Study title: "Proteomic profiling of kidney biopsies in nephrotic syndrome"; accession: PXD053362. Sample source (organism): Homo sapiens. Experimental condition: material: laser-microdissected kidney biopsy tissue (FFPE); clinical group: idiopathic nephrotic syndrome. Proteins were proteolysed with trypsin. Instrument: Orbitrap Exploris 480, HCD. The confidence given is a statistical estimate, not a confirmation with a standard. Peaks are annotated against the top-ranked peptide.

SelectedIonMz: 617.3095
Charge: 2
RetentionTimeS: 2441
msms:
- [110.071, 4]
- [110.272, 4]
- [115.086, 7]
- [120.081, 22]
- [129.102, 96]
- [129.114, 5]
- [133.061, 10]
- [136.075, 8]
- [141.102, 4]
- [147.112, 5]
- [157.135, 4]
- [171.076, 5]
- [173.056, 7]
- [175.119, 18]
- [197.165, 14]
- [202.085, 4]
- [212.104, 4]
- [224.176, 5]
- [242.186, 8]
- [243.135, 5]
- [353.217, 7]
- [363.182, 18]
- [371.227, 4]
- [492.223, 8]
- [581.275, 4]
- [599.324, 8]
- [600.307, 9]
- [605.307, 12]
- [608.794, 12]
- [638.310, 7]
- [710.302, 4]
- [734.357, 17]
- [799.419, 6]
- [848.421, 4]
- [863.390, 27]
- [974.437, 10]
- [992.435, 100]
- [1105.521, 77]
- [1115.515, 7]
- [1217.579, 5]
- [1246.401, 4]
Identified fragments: 175.119 y1+, 363.182 y3+, 492.223 y4+, 605.307 y5+, 734.357 y6+, 863.390 y7+, 992.435 y8+, 1105.521 y9+, 242.186 b2+, 371.227 b3+, 224.176 b2-H2O+, 353.217 b3-H2O+, 608.794 p-NH3++, 243.135 int(LE), 129.114 imm(R)
Sequence: KLEEELEGMR
Chance of being right: 0.99
Formula: C51H88N14O19S
Theoretical neutral mass: 1232.6071 Da
Precursor error: -2.1 ppm
Share of listed intensity explained: 55%
Backbone bonds with an ion: 8 of 9
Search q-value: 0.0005
Organism: Homo sapiens
Residues whose order the peaks leave open: G8-M9